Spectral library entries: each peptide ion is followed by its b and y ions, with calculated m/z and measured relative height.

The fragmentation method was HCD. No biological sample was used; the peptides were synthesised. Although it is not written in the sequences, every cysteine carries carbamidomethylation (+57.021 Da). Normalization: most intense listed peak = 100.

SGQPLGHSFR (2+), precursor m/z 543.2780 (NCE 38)
145.061;22(b2) 175.119;11(y1) 273.119;10(b3)
302.154;7(y5++) 322.187;5(y2) 358.696;7(y6++)
370.172;2(b4) 407.222;24(y7++) 409.219;14(y3)
483.256;1(b5) 540.278;1(b6) 546.278;12(y4)
603.300;53(y5) 677.337;1(b7) 716.384;27(y6)
764.369;1(b8) 813.437;100(y7) 941.495;1(y8)
998.517;1(y9)

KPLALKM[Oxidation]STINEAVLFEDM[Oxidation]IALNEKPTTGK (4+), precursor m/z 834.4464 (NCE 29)
147.113;11(y1) 204.134;19(y2) 226.155;22(b2)
305.182;11(y3) 503.282;100(y5) 523.360;26(b5)
529.796;20(y10++) 550.331;17(b10++) 607.352;18(b11++)
631.377;27(y6) 659.855;15(y12++) 671.874;24(b12++)
707.392;63(b13++) 717.369;13(y13++) 722.039;19(b19+++)
746.044;33(y20+++) 756.926;50(b14++) 781.890;35(y14++)
813.468;62(b15++) 817.421;19(y22+++) 855.424;83(y15++)
874.463;61(y8) 887.003;14(b16++) 911.966;65(y16++)
961.501;29(y17++) 987.547;45(y9) 997.019;23(y18++)
1009.037;34(b18++) 1058.584;62(y10) 1082.555;19(b19++)
1118.562;100(y20++) 1174.616;20(b21++) 1175.104;19(y21++)

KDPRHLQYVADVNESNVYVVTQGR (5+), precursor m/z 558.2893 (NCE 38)
175.119;84(y1) 231.127;5(y4++) 232.140;16(y2)
244.129;27(b2) 360.199;28(y3) 374.217;11(b6++)
438.246;26(b7++) 461.247;100(y4) 519.778;33(b8++)
560.315;96(y5) 569.312;21(b9++) 604.830;15(b10++)
659.383;59(y6) 662.344;69(b11++) 711.878;25(b12++)
768.900;16(b13++) 822.447;33(y7) 875.485;7(b7)
933.958;13(b16++)

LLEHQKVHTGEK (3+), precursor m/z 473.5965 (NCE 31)
147.113;57(y1) 227.175;28(b2) 286.145;17(y5++)
333.177;14(y3) 434.225;24(y4) 463.756;9(y8++)
493.283;8(b8++) 532.286;73(y9++) 571.283;42(y5)
596.807;100(y10++) 636.838;32(b11++) 653.349;86(y11++)
670.352;13(y6) 798.447;9(y7) 926.505;10(y8)

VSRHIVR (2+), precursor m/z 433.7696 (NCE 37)
175.119;100(y1) 262.669;14(y4++) 274.187;14(y2)
297.180;3(b5++) 343.209;19(b3) 387.271;13(y3)
480.268;28(b4) 524.330;27(y4) 593.352;19(b5)
692.420;8(b6)

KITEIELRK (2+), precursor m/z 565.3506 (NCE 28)
147.113;11(y1) 242.186;13(b2) 343.234;2(b3)
416.298;8(y3) 444.761;9(y7++) 492.298;6(b8++)
501.303;27(y8++) 545.341;9(y4) 585.361;2(b5)
658.425;12(y5) 714.403;4(b6) 787.467;14(y6)
888.515;100(y7) 1001.599;35(y8)

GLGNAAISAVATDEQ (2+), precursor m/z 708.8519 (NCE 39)
147.076;100(y1) 171.113;18(b2) 228.134;4(b3)
276.119;7(y2) 342.177;5(b4) 391.146;5(y3)
413.214;10(b5) 484.251;9(b6) 492.194;4(y4)
563.231;4(y5) 597.336;3(b7) 684.367;2(b8)
755.405;2(b9)

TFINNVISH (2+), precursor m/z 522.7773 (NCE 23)
156.077;5(y1) 228.134;2(y4++) 243.109;11(y2)
249.123;67(b2) 342.177;1(y6++) 356.193;13(y3)
362.207;10(b3) 398.719;15(y7++) 455.261;6(y4)
472.253;10(y8++) 476.250;3(b4) 569.304;11(y5)
590.293;2(b5) 683.347;50(y6) 689.362;5(b6)
796.431;100(y7) 802.446;2(b7) 889.478;1(b8)
943.500;2(y8)